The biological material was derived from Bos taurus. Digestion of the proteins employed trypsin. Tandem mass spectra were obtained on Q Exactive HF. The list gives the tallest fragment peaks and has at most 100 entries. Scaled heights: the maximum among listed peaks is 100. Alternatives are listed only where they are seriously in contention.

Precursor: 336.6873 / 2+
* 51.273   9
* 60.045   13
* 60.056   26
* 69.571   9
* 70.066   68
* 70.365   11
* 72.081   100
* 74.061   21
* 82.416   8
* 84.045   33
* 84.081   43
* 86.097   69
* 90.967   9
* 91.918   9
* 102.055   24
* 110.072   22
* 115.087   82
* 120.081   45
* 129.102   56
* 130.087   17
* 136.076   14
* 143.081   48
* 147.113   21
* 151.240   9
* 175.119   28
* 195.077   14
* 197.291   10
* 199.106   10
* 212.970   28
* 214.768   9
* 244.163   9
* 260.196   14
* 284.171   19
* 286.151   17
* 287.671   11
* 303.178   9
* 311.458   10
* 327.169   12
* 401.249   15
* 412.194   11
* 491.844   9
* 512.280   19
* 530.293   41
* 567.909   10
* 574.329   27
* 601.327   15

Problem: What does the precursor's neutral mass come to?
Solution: A neutral mass of 671.360 Da follows from (m/z − 1.00728) × 2.

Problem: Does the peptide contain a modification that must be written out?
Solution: No.

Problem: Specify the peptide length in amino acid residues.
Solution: 7 amino acid residues.

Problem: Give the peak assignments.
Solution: 147.113 is y1 +K | 244.163 is y2 +P | 530.293 is y5 +QSA | 601.327 is y6 +A | 143.081 is b2 +AA | 129.102 is y1-H2O | 130.087 is y1-NH3 | 512.280 is y5-H2O | 115.087 is a2 | 60.045 is Imm-S | 70.066 is Imm-P | 84.045 is Imm-Q-NH3 | 84.081 is Imm-K-NH3

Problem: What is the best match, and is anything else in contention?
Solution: AAQSAPK
Match probability: 85%
Other candidates: none in contention

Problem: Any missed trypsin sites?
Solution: No.

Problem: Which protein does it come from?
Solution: Chromatin target of PRMT1 protein (CHTOP, Q3SYW9), residues 2 to 8.

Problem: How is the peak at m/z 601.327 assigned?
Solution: The peak at m/z 601.327 belongs to y6, i.e. the last 6 residues (AQSAPK), charge 1+.